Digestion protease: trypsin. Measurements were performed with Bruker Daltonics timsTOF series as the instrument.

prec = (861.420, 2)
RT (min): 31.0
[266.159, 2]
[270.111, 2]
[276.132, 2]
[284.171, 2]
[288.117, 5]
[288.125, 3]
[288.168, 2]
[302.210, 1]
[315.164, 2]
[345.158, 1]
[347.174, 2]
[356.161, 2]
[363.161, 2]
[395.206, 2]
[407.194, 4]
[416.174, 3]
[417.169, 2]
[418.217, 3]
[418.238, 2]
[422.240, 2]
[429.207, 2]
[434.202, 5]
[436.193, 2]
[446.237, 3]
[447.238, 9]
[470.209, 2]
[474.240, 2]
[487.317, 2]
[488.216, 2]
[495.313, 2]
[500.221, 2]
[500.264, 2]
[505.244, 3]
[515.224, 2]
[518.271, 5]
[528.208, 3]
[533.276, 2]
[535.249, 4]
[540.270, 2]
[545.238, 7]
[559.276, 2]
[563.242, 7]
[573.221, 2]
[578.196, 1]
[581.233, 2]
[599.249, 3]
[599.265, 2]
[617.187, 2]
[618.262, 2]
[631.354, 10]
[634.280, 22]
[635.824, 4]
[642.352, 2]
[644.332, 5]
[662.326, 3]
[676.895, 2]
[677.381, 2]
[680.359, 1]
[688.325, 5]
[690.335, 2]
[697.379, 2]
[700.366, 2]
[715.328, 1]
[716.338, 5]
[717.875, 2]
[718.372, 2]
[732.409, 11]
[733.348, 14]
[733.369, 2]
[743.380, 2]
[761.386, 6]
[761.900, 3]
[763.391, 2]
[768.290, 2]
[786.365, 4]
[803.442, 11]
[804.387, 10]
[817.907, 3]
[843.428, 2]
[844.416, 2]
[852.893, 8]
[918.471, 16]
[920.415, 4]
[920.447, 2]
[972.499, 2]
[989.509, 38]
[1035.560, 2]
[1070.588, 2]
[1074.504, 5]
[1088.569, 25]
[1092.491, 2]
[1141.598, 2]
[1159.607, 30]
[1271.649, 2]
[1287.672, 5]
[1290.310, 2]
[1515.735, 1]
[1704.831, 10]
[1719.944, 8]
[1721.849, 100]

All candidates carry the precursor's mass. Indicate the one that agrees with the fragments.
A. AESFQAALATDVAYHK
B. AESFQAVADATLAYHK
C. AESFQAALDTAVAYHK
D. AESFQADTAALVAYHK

The answer is B, AESFQAVADATLAYHK. Looking at matched b and y ions, we get 12 for A, 19 for B, 12 for C and 12 for D.

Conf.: probable, 90%
Labelled peaks:
m/z 266.159: y2-H2O
m/z 270.111: b3-H2O
m/z 276.132: FQ internal
m/z 284.171: y2
m/z 288.117: b3
m/z 417.169: b4-H2O
m/z 434.202: SFQA internal
m/z 446.237: FQAV internal
m/z 447.238: y3
m/z 500.264: y4-H2O
m/z 518.271: y4
m/z 535.249: a5
m/z 545.238: b5-H2O
m/z 563.242: b5
m/z 631.354: y5
m/z 634.280: b6
m/z 635.824: y12-NH3++
m/z 644.332: y12++
m/z 715.328: b7-H2O
m/z 716.338: b7-NH3
m/z 717.875: y13++
m/z 718.372: y13++ iso1
m/z 732.409: y6
m/z 733.348: b7
m/z 761.386: y14++
m/z 786.365: b8-H2O
m/z 803.442: y7
m/z 804.387: b8
m/z 918.471: y8
m/z 989.509: y9
m/z 1088.569: y10
m/z 1141.598: y11-H2O
m/z 1159.607: y11
m/z 1287.672: y12
m/z 1721.849: parent